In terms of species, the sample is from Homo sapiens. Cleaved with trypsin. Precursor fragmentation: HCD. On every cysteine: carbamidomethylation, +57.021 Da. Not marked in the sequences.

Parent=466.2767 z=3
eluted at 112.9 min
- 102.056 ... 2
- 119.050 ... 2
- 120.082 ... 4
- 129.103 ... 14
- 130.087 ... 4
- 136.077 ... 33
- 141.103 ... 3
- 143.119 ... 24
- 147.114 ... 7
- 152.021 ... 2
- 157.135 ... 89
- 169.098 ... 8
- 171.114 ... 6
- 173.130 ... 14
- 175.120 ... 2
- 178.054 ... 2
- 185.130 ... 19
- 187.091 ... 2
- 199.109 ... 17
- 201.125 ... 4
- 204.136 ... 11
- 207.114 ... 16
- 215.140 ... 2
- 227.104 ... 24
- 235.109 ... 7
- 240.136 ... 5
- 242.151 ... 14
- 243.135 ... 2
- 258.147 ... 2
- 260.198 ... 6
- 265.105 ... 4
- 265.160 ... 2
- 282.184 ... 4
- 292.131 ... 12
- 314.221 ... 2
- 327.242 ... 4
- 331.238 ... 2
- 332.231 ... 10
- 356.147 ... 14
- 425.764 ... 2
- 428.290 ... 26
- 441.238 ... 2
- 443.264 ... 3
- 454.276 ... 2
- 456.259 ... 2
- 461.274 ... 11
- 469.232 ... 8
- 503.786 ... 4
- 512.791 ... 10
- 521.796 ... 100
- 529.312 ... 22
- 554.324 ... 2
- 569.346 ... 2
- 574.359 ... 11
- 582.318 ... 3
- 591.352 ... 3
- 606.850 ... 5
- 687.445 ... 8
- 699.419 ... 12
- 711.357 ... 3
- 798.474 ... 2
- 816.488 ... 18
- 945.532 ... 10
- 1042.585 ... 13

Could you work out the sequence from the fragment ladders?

For precursor m/z 466.2767 and charge 3+: neutral mass 1395.808 Da.

y series read C-terminus first; origin at water plus a proton (19.018):
y1 147.114: +128.096 = K
y2 204.136: +57.022 = G
y3 332.231: +128.095 = K
y4 461.274: +129.043 = tentatively E
y5 574.359: +113.085 = L/I
y6 687.445: +113.086 = L/I
y7 816.488: +129.043 = E
y8 945.532: +129.044 = E
y9 1042.585: +97.053 = P
The last y ion falls 354.23 short of MH+, which corresponds to an unresolved gap

b series, N-terminal residue first, counted from a proton (1.007):
b2 185.130: +184.123 = a gap that may be A + L/I (this step gives no order)
b3 242.151: +57.021 = G

Joining the ladders at b 242.151 and y 1042.585: 113.09 = L/I

Putting the steps together: <184.123>GLPEELL<129.043>KGK. This is not a full sequence. Each L may be isoleucine.

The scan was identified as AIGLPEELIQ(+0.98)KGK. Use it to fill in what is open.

- AI: calculated 184.121, observed 184.123
- Q(+0.98): calculated 129.043, observed 129.043
The whole peptide comes to 1395.797 Da, against 1395.808 measured.

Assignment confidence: high, 99%
Annotation:
imm E: 102.056
y1-H2O: 129.103
y1-NH3: 130.087
internal IG-CO: 143.119
y1: 147.114
a2: 157.135
internal IG: 171.114
b2: 185.130
internal PE-CO: 199.109
y2: 204.136
internal EL-CO: 215.140
internal PE: 227.104
b3: 242.151
internal EL: 243.135
internal Q(+0.98)K: 258.147
y3-H2O: 314.221
y3: 332.231
internal PEE: 356.147
y4-H2O: 443.264
y4: 461.274
internal LPEE: 469.232
y9-H2O++: 512.791
y9++: 521.796
y5: 574.359
internal PEELI: 582.318
y11++: 606.850
y6: 687.445
internal PEELIQ(+0.98): 711.357
y7-H2O: 798.474
y7: 816.488
y8: 945.532
y9: 1042.585